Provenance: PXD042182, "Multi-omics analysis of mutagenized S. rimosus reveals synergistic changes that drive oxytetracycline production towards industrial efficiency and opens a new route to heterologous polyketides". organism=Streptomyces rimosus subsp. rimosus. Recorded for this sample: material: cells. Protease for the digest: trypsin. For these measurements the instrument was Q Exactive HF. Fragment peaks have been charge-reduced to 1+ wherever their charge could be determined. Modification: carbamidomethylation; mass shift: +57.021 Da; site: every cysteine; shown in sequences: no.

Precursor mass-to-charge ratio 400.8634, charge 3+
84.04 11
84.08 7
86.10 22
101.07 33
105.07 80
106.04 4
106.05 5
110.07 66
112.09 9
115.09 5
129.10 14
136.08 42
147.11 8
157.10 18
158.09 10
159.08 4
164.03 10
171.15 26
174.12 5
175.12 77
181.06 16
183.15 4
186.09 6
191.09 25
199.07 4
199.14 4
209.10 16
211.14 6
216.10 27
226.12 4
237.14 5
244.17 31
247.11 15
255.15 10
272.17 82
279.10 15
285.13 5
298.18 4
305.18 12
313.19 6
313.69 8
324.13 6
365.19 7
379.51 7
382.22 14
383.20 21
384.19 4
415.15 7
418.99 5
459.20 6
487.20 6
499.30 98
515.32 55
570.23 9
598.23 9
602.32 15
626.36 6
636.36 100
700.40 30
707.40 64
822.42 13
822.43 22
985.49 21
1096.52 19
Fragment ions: y1 = 175.12 | y2 = 272.17 | y4 = 499.30 | y5 = 636.36 | y6 = 707.40 | y7 = 822.42 | y8 = 985.49 | b2 = 216.10 | y1-NH3 = 158.09 | y2-NH3 = 255.15 | y3-H2O = 382.22 | y3-NH3 = 383.20 | y9-NH3 = 1096.52 | b2-NH3 = 199.07 | AH internal = 209.10 | QP internal = 226.12 | HV internal = 237.14 | YD internal = 279.10 | DAH internal = 324.13 | HVQ internal = 365.19 | YDAH internal = 487.20 | imm(Q-NH3) = 84.04 | imm(Q) = 101.07 | imm(H) = 110.07 | imm(R-NH3) = 112.09 | imm(Y) = 136.08
Candidate: SQYDAHVQPR
ID confidence: very high
Also possible: none in contention
Modified residues: none; Formula: C51H77N17O17; Precursor mass error: +0.0 ppm; Explained intensity: 60%; Source protein: Transcriptional regulator (SRIMR7_19790, A0ABY3Z3Q5); Location: 60-69; Organism: Streptomyces rimosus; Observed mass: 1199.568 Da